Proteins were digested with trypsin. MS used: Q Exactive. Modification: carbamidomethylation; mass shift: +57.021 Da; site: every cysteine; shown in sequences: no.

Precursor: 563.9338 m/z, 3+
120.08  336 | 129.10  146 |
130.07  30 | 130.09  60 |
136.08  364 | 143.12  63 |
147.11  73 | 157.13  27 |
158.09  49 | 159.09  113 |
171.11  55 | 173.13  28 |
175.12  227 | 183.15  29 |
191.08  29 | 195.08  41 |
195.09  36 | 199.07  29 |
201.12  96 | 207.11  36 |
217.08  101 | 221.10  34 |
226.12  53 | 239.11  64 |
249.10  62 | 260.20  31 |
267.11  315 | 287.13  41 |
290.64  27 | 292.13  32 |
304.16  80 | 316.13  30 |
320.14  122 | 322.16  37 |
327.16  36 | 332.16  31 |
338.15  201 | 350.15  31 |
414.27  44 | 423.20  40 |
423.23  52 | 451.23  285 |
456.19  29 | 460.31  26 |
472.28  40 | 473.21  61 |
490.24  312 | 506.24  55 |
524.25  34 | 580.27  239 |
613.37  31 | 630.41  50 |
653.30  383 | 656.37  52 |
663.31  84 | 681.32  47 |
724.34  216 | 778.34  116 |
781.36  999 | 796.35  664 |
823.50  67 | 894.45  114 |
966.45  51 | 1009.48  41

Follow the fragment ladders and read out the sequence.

The precursor ion (m/z 563.9338, charge 3+) has a neutral mass of 1688.780 Da.

y fragments, read from the C-terminus, starting with one water and one proton (19.018):
y1 175.12: +156.10 = R
y2 304.16: +129.04 = E
y3 490.24: +186.08 = W
y4 653.30: +163.06 = Y
y5 724.34: +71.04 = A
y6 781.36: +57.02 = G
y7 894.45: +113.09 = L/I
y8 1009.48: +115.03 = D
Step from the last y ion to MH+: 680.31 = a stretch of undetermined residues

The b series is read from the N-terminus and starts from a proton (1.007):
b2 267.11: +266.10 = a gap that could be E + H
b3 338.15: +71.04 = A
b4 451.23: +113.08 = L/I
b5 580.27: +129.04 = E
b6 681.32: +101.05 = T
b7 796.35: +115.03 = D
b9 966.45: +170.10 = a gap that could be A + V, or G + L/I

From these steps alone: [266.10]ALETDLGAYWER. L is written for L/I.

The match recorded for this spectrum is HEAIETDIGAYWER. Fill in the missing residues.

Gap 266.10 -> HE (266.102)
Total: 1688.779 Da calculated, 1688.780 Da from the precursor.

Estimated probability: 0.99
Ions assigned: Imm-Y 136.08 | internal IG-CO 143.12 | y1-NH3 158.09 | Imm-W 159.09 | internal IG 171.11 | y1 175.12 | internal TD-H2O 199.07 | internal TD 217.08 | b4^2 226.12 | a2 239.11 | b2-H2O 249.10 | b2 267.11 | y2-NH3 287.13 | b5^2 290.64 | internal GAY 292.13 | y2 304.16 | internal WE 316.13 | b3-H2O 320.14 | internal YW-CO 322.16 | y4^2 327.16 | b6-H2O^2 332.16 | b3 338.15 | internal YW 350.15 | a4 423.23 | b4 451.23 | y3-NH3 473.21 | y3 490.24 | b5 580.27 | y4 653.30 | b6-H2O 663.31 | b6 681.32 | y5 724.34 | b7-H2O 778.34 | y6 781.36 | b7 796.35 | y7 894.45 | b9 966.45 | y8 1009.48